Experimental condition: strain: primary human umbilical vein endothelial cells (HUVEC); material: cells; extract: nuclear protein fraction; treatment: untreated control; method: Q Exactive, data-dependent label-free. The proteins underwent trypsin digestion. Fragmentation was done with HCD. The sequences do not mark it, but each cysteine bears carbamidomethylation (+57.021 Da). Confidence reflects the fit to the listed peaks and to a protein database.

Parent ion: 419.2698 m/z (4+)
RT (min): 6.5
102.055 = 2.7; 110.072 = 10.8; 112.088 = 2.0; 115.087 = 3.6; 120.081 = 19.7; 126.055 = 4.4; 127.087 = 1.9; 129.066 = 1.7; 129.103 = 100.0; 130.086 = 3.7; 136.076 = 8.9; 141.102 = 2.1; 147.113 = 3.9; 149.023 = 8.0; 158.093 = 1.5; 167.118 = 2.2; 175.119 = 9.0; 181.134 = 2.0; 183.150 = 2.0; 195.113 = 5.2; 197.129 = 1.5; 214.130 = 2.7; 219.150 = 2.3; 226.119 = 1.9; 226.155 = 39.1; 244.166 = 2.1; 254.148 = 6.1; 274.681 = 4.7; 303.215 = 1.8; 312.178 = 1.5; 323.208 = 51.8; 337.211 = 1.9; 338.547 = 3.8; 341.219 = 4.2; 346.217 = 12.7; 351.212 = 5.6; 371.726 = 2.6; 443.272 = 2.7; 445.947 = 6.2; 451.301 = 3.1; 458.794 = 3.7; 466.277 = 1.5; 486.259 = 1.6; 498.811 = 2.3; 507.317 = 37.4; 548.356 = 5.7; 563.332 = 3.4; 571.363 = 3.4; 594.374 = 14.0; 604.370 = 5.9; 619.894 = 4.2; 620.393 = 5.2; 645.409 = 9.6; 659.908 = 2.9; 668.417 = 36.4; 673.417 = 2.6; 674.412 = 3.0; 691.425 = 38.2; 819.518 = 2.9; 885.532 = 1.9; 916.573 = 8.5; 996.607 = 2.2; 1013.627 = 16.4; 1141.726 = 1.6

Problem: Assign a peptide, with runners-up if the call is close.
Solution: IPKPPKPPKPPRPPK
Conf.: firm
Other candidates: none found

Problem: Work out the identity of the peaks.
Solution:
y1 147.113
y2 244.166
y3 341.219
y5 594.374
y6 691.425
y6(2+) 346.217
y7 819.518
y8 916.573
y8(2+) 458.794
y9 1013.627
y9(2+) 507.317
y9(3+) 338.547
y10 1141.726
y10(2+) 571.363
y11(2+) 619.894
y12(2+) 668.417
y12(3+) 445.947
y1-H2O 129.103
y1-NH3 130.086
y2-H2O 226.155
y3-H2O 323.208
y9-NH3 996.607
y12-NH3(2+) 659.908
a2 183.150
PPR internal 351.212
KPPK internal 451.301
PKPPK internal 548.356
PKPPKP internal 645.409
PPKPPR internal 673.417
R-NH3 immonium 112.088
y11(2+) iso1 620.393

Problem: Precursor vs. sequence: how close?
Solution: Referenced to the computed m/z of 419.2699, the error is -0.2 ppm.

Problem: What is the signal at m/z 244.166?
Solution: The ion y2 gives the peak at m/z 244.166; it corresponds to the last 2 residues (PK), charge 1+.